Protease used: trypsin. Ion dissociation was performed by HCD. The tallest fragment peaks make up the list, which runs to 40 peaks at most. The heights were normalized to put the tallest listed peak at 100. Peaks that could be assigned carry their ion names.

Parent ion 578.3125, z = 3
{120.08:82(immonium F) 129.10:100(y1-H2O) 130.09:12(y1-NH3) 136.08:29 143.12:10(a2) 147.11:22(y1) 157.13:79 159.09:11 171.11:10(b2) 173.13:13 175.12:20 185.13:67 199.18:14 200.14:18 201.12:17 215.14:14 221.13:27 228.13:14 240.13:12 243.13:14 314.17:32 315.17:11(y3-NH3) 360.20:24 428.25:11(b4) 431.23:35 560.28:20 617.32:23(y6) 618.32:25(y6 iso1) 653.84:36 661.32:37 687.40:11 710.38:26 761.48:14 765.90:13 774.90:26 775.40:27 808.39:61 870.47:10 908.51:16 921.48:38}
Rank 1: VAKEIAEQFVDAVQGK as its M+1 isotope, 0.45; alternatively VAKEIAEQ[+0.9840]FVDAVQGK, 0.40